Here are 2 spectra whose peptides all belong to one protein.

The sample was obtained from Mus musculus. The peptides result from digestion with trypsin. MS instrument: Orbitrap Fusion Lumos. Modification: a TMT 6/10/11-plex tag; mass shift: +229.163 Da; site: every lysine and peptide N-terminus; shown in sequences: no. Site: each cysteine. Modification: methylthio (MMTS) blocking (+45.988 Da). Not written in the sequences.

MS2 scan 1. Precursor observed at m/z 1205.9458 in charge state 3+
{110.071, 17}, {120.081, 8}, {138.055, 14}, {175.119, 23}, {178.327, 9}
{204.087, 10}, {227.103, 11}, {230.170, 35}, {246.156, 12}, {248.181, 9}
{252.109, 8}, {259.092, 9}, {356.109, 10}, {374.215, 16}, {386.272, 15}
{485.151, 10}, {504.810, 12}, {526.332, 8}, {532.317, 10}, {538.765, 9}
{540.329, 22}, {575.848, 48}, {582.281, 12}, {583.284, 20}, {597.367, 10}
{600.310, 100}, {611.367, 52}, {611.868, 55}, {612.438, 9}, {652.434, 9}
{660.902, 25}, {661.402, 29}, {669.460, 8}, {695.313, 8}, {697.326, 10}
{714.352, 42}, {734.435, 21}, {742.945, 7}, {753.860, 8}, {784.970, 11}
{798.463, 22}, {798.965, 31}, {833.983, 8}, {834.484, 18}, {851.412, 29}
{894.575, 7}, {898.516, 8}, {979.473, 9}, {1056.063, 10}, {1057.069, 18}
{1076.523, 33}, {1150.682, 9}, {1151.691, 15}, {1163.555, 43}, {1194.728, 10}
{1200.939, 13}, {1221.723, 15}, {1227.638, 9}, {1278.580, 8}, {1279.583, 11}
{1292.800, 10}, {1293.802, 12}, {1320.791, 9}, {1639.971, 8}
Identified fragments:
  175.12 y1
  246.16 y2
  374.22 y3
  600.31 y5
  714.35 y6
  851.41 y7
  979.47 y8
  1076.52 y9
  538.77 y9²⁺
  1163.56 y10
  582.28 y10²⁺
  1278.58 y11
  386.27 b1
  612.44 b3
  669.46 b4
  894.58 b6
  504.81 b7²⁺
  540.33 b8²⁺
  1150.68 b9
  575.85 b9²⁺
  1221.72 b10
  611.37 b10²⁺
  1320.79 b11
  660.90 b11²⁺
  734.44 b12²⁺
  798.46 b13²⁺
  833.98 b14²⁺
  1056.06 b18²⁺
  583.28 y5-NH3
  697.33 y6-NH3
  695.31 y12-NH3²⁺
  652.43 b4-NH3
  1292.80 a11
  227.10 int(PE)
  252.11 int(HN)
  110.07 Imm-H
  120.08 Imm-F
  230.17 intact tag
  611.87 b10²⁺+i
  661.40 b11²⁺+i
  798.97 b13²⁺+i
  1279.58 y11+i
  1293.80 a11+i
Best match: RLLGPQNAAAVFQAQNSDVQDSPQHNPEQAR (prob. 0.99)

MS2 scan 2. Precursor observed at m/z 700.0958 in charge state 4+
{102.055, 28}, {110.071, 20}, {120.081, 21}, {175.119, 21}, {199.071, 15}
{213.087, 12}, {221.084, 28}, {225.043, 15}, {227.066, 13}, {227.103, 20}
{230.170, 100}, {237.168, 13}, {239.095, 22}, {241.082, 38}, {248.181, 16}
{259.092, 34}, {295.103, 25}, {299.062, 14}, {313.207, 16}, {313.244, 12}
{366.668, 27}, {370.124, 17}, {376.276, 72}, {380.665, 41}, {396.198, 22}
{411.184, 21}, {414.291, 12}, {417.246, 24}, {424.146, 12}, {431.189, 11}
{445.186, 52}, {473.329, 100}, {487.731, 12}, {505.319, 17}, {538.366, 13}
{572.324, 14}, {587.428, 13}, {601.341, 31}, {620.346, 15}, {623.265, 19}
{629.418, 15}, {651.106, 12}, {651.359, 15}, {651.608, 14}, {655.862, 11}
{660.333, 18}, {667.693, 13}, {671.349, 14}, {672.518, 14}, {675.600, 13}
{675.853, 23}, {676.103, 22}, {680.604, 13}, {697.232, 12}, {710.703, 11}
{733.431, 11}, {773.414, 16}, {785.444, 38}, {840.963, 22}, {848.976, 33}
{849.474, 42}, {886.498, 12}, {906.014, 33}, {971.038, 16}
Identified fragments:
  175.12 y1
  417.25 y3
  660.33 y5
  773.41 y6
  886.50 y7
  411.18 b1
  623.27 b3
  380.67 b4²⁺
  445.19 b5²⁺
  785.44 y12-H3PO4²⁺
  849.47 y13-H3PO4²⁺
  906.01 y14-H3PO4²⁺
  396.20 b5-H3PO4²⁺
  675.60 prec-H3PO4⁴⁺
  102.06 Imm-E
  110.07 Imm-H
  230.17 intact tag
  675.85 prec-H3PO4⁴⁺+i
  676.10 prec-H3PO4⁴⁺+2i
Best match: T(+79.97)PDHEIQGS(+79.97)KEALIQDLER (prob. 0.99)

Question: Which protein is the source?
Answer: Myotilin (Myot, Q9JIF9).

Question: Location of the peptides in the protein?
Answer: TPDHEIQGSKEALIQDLER (144-162), RLLGPQNAAAVFQAQNSDVQDSPQHNPEQAR (187-217).

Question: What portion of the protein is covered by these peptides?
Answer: 50 of its 496 residues (10%).